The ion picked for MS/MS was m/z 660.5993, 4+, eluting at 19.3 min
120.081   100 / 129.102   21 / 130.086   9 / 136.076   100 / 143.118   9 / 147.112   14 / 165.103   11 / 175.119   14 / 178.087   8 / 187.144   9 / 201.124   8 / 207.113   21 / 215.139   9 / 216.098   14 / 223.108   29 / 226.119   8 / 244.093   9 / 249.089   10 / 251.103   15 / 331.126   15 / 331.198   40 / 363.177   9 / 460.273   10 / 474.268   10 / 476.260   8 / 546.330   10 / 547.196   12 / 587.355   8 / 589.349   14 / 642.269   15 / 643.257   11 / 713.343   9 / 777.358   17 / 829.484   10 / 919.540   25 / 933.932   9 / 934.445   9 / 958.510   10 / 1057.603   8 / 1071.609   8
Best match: YSFQDFVSHFHVLLPQHIIPSK (prob. 0.60)
Precursor neutral mass: 2638.368 Da
Peaks accounted for: imm. F at 120.08, y(1)-18 at 129.10, y(1)-17 at 130.09, imm. Y at 136.08, y(1) at 147.11, internal QD-28 at 216.10, a(2) at 223.11, internal PQ at 226.12, internal QD at 244.09, b(2) at 251.10, y(3) at 331.20, internal PQH at 363.18, y(8)^2 at 460.27, internal LPQH at 476.26, internal PQHII at 589.35, y(8) at 919.54

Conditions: Enzyme: trypsin. Fragment ions were generated by HCD.